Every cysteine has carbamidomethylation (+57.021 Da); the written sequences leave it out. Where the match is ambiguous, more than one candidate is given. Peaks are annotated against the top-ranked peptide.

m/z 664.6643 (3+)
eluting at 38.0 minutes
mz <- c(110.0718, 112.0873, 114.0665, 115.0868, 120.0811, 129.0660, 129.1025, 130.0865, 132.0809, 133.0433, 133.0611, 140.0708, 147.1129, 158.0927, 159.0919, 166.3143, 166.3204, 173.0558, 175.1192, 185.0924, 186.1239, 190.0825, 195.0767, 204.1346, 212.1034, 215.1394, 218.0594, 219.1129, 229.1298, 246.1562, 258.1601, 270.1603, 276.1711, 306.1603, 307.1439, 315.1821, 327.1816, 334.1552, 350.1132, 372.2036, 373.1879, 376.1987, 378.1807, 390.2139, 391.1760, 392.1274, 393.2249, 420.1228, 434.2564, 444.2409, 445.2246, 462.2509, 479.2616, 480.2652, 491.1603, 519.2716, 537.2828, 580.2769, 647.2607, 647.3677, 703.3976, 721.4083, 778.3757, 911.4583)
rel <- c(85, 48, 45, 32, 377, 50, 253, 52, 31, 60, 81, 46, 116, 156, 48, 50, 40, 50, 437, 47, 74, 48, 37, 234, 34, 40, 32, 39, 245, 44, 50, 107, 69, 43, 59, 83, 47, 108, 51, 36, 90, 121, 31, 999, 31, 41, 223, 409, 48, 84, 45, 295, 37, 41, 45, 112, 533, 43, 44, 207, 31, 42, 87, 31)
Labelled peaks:
y1+ 147.1129
y2+ 307.1439
y3+ 378.1807
y5+ 580.2769
y7+ 778.3757
y1-H2O+ 129.1025
y1-NH3+ 130.0865
b8-H2O+ 911.4583
imm(R-NH3) 112.0873
imm(C(cam)) 133.0433
Best hit: ETQSVDRLPSTPTTTACK (0.90)
Molecular formula: C81H138N24O32S
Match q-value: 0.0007
Taxon: Mus musculus
Neutral mass: 1990.971 Da

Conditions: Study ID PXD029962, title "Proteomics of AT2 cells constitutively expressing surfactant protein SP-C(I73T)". Species sampled: Mus musculus. Sample details: strain: C57BL/6J; material: isolated lung alveolar type 2 cells; genotype: wild type (WT/CreERT). Proteolysis: trypsin. MS2 spectra: HCD, acquired on Q Exactive HF.